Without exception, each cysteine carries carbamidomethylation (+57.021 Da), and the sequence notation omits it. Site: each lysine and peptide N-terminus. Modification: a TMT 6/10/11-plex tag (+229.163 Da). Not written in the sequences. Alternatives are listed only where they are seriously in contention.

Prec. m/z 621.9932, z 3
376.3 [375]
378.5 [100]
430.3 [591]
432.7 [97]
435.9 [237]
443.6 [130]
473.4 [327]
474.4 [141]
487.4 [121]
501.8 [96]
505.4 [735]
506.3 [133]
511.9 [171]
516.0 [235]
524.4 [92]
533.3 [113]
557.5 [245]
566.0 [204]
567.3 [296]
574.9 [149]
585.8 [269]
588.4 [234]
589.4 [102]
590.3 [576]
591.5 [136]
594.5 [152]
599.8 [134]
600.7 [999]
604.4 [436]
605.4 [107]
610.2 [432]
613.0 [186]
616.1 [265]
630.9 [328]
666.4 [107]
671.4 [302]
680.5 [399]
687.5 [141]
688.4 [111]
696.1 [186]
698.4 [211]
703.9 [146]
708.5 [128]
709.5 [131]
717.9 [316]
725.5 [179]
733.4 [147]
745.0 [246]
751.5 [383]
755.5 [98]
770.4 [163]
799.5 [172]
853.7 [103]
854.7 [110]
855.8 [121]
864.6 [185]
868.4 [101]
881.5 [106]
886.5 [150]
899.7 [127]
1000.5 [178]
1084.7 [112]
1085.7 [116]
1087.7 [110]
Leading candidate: SAVTYLNSTMHPGTR
Assignment confidence: high
Modified residues: only the fixed ones
Chemical formula: C77[13C]4H131N22[15N]O25S
Theoretical neutral mass: 1862.9512 Da
Precursor mass error: +3.5 ppm
Matched intensity: 25%
Protein: PHD finger protein 21A (PHF21A, Q96BD5)
Protein's organism: Homo sapiens
Fragment assignments: 430.3 (y4) | 487.4 (b3) | 533.3 (b8^2) | 557.5 (y10^2) | 567.3 (y5) | 588.4 (b4) | 589.4 (b4+i) | 616.1 (parent-H2O^3) | 698.4 (y6) | 717.9 (b11^2) | 751.5 (b5) | 799.5 (y7) | 864.6 (b6) | 886.5 (y8) | 1000.5 (y9)

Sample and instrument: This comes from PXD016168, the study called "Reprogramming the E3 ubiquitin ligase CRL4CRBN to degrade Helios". Sample source (organism): Homo sapiens. Experimental condition: run type: fraction series; strain: Jurkat; material: cells; health: T-cell acute lymphoblastic leukemia cell line; time: 4 hours; tmt channels: vehicle (DMSO) x3, ALV1 1 µM, ALV2 1 µM; fraction: 12. Protease for the digest: trypsin. Precursors were fragmented using CID; instrument: Orbitrap Fusion Lumos. Fragment masses are of low resolution, good to about 0.5 m/z.